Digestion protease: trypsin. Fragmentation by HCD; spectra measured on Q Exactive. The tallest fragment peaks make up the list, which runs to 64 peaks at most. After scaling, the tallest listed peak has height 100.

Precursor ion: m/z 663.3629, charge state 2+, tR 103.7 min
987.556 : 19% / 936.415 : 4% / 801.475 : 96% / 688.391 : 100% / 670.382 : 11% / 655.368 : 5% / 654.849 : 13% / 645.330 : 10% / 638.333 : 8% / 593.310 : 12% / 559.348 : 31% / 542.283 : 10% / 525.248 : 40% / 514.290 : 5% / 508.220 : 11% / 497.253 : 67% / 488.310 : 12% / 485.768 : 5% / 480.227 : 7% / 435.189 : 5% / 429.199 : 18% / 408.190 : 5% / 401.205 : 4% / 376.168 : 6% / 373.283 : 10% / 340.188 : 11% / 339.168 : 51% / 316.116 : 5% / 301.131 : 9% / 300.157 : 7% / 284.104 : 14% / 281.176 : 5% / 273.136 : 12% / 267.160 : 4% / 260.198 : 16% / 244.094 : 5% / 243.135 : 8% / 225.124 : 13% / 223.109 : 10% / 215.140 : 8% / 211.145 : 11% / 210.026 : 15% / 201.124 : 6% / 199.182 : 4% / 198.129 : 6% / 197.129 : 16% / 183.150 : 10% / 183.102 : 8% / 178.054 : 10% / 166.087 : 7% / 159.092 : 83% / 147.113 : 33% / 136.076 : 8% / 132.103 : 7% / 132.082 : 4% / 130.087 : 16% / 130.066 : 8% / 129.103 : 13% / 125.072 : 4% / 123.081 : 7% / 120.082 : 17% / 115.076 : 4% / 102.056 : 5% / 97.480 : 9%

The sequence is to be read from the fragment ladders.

Since the precursor at m/z 663.3629 has charge 2+, its neutral mass is 1324.711 Da.

Here is the y series, read from the C-terminus and starting from water plus a proton (19.018):
y1 147.113: +128.095 = K
y2 260.198: +113.085 = L/I
y3 373.283: +113.085 = L/I
y4 488.310: +115.027 = D
y5 559.348: +71.038 = A
y6 688.391: +129.043 = E
y7 801.475: +113.084 = L/I
y8 987.556: +186.081 = W
The whole peptide (MH+) lies 338.16 above the last y ion, matching a stretch of undetermined residues

b series, N-terminal end first, starting from the mass of a proton (1.007):
b(n) 225.124: +224.117 = a stretch of undetermined residues
b(n) 339.168: +114.044 = N
b(n) 525.248: +186.080 = W
b(n) 638.333: +113.085 = L/I

Combined: [224.117]NWLEADLLK. These steps give only the mass of each gap. I and L are not distinguished.

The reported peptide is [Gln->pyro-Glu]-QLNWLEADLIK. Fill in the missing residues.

224.117 Da is [Gln->pyro-Glu]-QL, whose residues add up to 224.116.
Calculated mass 1324.703 Da; observed 1324.711 Da.

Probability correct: 99%
Peak assignments:
mz,ion
688.391,y6
801.475,y7
159.092,W immonium
497.253,a4
339.168,b3
525.248,b4
147.113,y1
559.348,y5
987.556,y8
429.199,LEAD internal
260.198,y2
130.087,y1-NH3
197.129,a2
225.124,b2
129.103,y1-H2O
654.849,parent-NH3^2+
273.136,NW-CO internal
488.310,y4
508.220,b4-NH3
670.382,y6-H2O
373.283,y3
301.131,NW internal
215.140,LE-CO internal
638.333,b5
243.135,LE internal
300.157,ADL internal
102.056,E immonium
485.768,y8-NH3^2+
316.116,EAD internal
936.415,b8-NH3